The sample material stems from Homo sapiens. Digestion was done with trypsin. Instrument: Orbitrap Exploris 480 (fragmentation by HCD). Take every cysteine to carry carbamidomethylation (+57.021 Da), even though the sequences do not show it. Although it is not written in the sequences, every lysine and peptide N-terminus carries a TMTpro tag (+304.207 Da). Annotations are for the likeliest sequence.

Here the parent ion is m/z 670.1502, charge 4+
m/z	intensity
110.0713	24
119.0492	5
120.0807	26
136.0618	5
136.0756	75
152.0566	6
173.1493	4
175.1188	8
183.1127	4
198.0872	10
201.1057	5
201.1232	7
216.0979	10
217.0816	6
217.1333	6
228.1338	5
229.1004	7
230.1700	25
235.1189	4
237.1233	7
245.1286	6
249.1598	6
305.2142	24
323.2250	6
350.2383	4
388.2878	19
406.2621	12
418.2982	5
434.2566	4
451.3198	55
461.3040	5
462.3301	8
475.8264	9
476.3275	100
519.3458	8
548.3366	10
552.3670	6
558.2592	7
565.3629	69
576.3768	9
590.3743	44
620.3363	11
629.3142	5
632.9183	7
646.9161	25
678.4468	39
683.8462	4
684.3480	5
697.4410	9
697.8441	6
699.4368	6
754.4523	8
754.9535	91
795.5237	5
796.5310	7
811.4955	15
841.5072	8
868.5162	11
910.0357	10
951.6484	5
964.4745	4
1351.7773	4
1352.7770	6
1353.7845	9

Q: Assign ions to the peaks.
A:
451.3198  y1 +K
565.3629  y2 +N
678.4468  y3 +L
841.5072  y4 +Y
406.2621  b1 +T
519.3458  b2 +I
951.6484  b3 +K
476.3275  b3 2+
590.3743  b5 2+ +PM
646.9161  b6 2+ +L
697.4410  b7 2+ +T
754.9535  b8 2+ +D
811.4955  b9 2+ +L
868.5162  b10 2+ +N
548.3366  y2-NH3
910.0357  b11-H2O 2+
198.0872  int. NT-H2O
201.1057  int. PM-CO
216.0979  int. NT
217.0816  int. TD
228.1338  int. LN
229.1004  int. PM
558.2592  int. PMLTD
136.0756  imm. Y
305.2142  cleaved tag

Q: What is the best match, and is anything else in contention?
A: TIKPMLTDLNTYLNK (confidence 99%)

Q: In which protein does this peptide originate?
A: PRKCA-binding protein (PICK1, Q9NRD5), residues 227 to 241.

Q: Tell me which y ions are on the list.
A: y1, y2, y3 and y4.

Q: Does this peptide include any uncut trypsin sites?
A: None present.